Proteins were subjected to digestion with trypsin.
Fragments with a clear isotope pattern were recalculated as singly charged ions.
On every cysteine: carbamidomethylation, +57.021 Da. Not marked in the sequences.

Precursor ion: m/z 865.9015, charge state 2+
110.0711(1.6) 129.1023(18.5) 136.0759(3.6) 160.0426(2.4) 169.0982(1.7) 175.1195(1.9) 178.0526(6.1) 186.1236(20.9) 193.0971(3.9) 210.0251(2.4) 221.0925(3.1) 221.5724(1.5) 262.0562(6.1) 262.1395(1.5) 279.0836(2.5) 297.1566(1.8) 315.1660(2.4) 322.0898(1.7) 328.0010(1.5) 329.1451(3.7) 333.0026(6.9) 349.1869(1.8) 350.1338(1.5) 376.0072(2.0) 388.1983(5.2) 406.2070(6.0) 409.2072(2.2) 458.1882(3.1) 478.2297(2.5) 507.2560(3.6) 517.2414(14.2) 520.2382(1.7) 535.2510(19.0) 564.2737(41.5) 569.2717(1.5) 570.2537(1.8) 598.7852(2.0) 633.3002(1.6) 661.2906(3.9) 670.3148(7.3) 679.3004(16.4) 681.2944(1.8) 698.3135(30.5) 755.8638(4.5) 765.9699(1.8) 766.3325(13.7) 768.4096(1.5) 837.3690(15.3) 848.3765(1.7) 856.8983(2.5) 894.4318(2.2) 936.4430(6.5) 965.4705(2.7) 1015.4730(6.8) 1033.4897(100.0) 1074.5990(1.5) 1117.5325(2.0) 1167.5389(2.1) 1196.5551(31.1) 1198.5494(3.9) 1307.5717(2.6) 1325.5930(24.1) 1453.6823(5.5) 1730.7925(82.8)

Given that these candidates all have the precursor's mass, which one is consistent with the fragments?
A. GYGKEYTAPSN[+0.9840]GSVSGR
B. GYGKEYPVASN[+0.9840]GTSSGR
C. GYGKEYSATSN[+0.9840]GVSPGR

Final answer: B, GYGKEYPVASN[+0.9840]GTSSGR. The b and y ion matches total 12 for A, 21 for B and 12 for C.

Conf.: 0.99
Explained peaks:
  175.12 y1 +R
  507.26 y5
  564.27 y6 +G
  679.30 y7 +N[+0.9840]
  766.33 y8 +S
  837.37 y9 +A
  936.44 y10 +V
  1033.49 y11 +P
  517.24 y11(2+)
  1196.56 y12 +Y
  598.79 y12(2+)
  1453.68 y14 +KE
  755.86 y15(2+) +G
  221.09 b2 +GY
  406.21 b4 +GK
  535.25 b5 +E
  698.31 b6 +Y
  894.43 b8 +PV
  965.47 b9 +A
  1167.54 b11 +SN[+0.9840]
  1325.59 b13 +GT
  661.29 y7-H2O
  1015.47 y11-H2O
  388.20 b4-H2O
  681.29 b6-NH3
  1307.57 b13-H2O
  193.10 a2
  670.31 a6
  856.90 precursor-H2O(2+)
  1730.79 precursor
  186.12 internal GK
  297.16 internal GKE-H2O
  315.17 internal GKE
  349.19 internal YGK
  478.23 internal YGKE
  136.08 imm. Y